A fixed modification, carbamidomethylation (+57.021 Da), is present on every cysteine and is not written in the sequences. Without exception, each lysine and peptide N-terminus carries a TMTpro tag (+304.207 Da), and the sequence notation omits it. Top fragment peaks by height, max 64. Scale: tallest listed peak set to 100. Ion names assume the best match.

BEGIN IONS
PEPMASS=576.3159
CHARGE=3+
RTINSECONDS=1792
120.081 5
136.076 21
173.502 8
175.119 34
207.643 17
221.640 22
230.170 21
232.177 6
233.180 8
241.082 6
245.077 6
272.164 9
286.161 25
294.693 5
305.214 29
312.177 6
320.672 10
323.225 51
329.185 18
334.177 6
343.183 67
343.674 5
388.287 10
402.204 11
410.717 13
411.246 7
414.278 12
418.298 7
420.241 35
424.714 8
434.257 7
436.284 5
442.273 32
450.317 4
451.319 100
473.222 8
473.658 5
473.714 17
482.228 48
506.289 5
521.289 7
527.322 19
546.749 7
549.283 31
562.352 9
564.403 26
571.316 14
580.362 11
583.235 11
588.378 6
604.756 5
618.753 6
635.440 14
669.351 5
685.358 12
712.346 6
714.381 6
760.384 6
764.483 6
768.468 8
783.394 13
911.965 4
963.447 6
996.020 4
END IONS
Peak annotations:
mz,ion
451.32,y1
564.40,y2
635.44,y3
764.48,y4
442.27,b1
221.64,b1++
571.32,b2
286.16,b2++
685.36,b3
343.18,b3++
424.71,b4++
963.45,b5
482.23,b5++
546.75,b6++
334.18,b3-H2O++
473.22,b5-H2O++
473.71,b5-NH3++
414.28,a1
245.08,internal-DE
136.08,imm(Y)
305.21,intact tag
Candidate sequences: {"HENYDEALK": "very likely, 90%"}
Chemical formula: C64[13C]14H121N15[15N]4O24; Calculated mass: 1725.9183 Da; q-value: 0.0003; Protein match: Pre-mRNA-splicing factor SYF1 (Xab2, Q99PK0); Position in protein: 446-454; Protein's organism: Rattus norvegicus; Observed mass: 1725.926 Da; Stretches of unproven order: none

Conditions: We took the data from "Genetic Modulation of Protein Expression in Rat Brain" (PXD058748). Sample from Rattus norvegicus. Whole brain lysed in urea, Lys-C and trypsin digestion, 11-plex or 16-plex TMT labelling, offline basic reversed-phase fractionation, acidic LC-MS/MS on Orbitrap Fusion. Digestion was done with trypsin. Note that the data were acquired on Orbitrap Fusion with HCD fragmentation.